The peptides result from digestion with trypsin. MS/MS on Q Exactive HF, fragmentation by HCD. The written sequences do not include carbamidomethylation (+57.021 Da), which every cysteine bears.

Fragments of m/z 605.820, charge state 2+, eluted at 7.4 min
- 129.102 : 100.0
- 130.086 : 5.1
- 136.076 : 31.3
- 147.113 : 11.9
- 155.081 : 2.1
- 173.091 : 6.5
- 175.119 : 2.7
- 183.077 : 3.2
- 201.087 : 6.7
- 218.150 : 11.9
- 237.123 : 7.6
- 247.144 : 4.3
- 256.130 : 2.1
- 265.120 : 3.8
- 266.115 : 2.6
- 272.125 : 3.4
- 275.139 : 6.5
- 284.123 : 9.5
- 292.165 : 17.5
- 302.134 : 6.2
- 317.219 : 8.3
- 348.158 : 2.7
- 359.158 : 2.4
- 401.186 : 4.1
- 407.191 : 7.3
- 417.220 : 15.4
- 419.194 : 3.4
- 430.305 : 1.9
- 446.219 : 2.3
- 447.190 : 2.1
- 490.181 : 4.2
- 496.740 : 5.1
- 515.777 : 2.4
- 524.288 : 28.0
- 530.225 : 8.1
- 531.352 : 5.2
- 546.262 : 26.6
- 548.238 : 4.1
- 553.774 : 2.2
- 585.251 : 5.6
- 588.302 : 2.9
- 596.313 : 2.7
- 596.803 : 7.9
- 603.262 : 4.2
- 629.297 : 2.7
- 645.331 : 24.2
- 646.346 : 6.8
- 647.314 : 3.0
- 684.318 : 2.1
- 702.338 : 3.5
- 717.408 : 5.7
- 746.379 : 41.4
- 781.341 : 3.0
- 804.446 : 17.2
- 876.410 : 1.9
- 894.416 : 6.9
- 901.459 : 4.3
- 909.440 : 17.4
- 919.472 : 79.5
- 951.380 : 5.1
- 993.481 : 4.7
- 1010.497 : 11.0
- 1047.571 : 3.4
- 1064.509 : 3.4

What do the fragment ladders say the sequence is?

Converting the precursor at m/z 605.820 (2+) to neutral mass gives 1209.625 Da.

The y series is read from the C-terminus and starts from water plus a proton (19.018):
y1 147.113: +128.095 = K
y2 218.150: +71.037 = A
y3 317.219: +99.069 = V
y4 430.305: +113.086 = L/I
y5 531.352: +101.047 = T
y7 717.408: +186.056 = a gap that fits A + D, or E + G (order open)
y8 804.446: +87.038 = S
y9 919.472: +115.026 = D
y10 1047.571: +128.099 = K
Remaining mass between the last y ion and MH+: 163.06 = Y

The b-ion series, read from the N-terminus, with a start of 1.007 (one proton):
b2 292.165: +291.158 = a gap that fits K + Y (order open)
b3 407.191: +115.026 = D
b? 781.341: +374.150 = a stretch of undetermined residues
b? 894.416: +113.075 = L/I
b? 993.481: +99.065 = V
b? 1064.509: +71.028 = A
Going from the last b ion to the whole peptide (MH+ minus water): 128.11 = K

Sequence with mass gaps: YKDS[186.056 Da]TLVAK. Each L may be isoleucine.

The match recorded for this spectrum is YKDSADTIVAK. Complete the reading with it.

- AD: calculated 186.064, observed 186.056
The whole peptide comes to 1209.624 Da, against 1209.625 measured.

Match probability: 0.99
What each peak is: y1-H2O = 129.102; y1-NH3 = 130.086; imm. Y = 136.076; y1 = 147.113; y2 = 218.150; b2-NH3 = 275.139; b2 = 292.165; y3 = 317.219; b3 = 407.191; y4 = 430.305; y10-NH3^2 = 515.777; y10^2 = 524.288; y5 = 531.352; b5-NH3 = 548.238; y7 = 717.408; b7 = 781.341; y8 = 804.446; b8-H2O = 876.410; b8 = 894.416; y9-H2O = 901.459; y9 = 919.472; b9 = 993.481; y10 = 1047.571; b10 = 1064.509
Apparently also in the isolation window: EATYTVEGGQR [z=2] - y1 = 175.119; b2 = 201.087; b3 = 302.134; y4 = 417.220; y5 = 546.262; y6 = 645.331; y7 = 746.379; y8 = 909.440